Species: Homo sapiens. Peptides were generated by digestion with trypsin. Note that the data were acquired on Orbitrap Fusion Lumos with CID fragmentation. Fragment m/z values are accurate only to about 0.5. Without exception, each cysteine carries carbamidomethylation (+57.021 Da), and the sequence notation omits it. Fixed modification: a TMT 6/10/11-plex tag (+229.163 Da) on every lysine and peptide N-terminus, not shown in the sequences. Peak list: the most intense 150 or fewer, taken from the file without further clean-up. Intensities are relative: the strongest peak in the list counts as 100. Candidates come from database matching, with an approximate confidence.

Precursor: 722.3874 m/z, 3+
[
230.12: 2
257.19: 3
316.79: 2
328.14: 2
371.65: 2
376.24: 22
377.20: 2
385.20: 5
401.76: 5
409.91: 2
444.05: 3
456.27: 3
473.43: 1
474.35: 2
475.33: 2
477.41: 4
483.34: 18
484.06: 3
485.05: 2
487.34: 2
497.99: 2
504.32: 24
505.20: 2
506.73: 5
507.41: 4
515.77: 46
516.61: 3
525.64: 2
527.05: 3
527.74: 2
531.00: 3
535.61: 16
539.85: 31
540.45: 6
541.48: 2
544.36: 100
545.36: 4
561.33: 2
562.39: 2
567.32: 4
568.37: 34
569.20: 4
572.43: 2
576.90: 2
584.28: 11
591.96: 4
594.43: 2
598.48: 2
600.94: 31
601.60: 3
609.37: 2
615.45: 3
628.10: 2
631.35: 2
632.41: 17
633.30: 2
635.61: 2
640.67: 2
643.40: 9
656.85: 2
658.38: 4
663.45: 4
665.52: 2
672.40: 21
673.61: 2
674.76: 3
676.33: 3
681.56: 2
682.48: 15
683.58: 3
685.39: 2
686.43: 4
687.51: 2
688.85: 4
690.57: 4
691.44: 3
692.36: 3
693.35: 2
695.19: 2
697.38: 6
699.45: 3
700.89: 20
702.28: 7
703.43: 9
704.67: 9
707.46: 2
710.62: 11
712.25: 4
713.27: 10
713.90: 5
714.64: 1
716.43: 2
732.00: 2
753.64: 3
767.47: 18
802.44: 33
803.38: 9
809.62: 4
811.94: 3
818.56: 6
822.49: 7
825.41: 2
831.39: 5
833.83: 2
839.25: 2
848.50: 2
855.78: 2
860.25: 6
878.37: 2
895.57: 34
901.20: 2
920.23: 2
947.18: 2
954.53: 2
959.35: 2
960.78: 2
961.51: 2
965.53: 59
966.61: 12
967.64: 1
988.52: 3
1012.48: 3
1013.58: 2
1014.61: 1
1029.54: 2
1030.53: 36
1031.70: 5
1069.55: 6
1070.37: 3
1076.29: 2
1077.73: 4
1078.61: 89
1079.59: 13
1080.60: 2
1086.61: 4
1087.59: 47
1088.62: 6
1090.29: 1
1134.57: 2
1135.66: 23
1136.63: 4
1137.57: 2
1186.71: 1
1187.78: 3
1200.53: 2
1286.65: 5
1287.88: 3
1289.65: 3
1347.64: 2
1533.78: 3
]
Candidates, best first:
#1 TISGDVYIGPDDAQQK | 0.99
Theoretical neutral mass: 2164.1418 Da | Precursor mass error: -0.6 ppm | Explained intensity: 66%
Peak annotations: y1 = 376.24 | y2 = 504.32 | y3 = 632.41 | y5 = 818.56 | y7 = 1030.53 | y7++ = 515.77 | y8 = 1087.59 | y8++ = 544.36 | y9++ = 600.94 | y10++ = 682.48 | b6 = 802.44 | b7 = 965.53 | b7++ = 483.34 | b8 = 1078.61 | b8++ = 539.85 | b9 = 1135.66 | b9++ = 568.37 | b13 = 1533.78 | b13++ = 767.47 | b14++ = 831.39 | b15++ = 895.57 | y8-H2O++ or y8-NH3++ = 535.61 | y4 or b5 = 703.43 | y1 M+1 = 377.20 | y2 M+1 = 505.20 | y3 M+1 = 633.30 | b6 M+1 = 803.38 | b7 M+1 = 966.61 | y7 M+1 = 1031.70 | b8 M+1 = 1079.59 | y8 M+1 = 1088.62 | b9 M+1 = 1136.63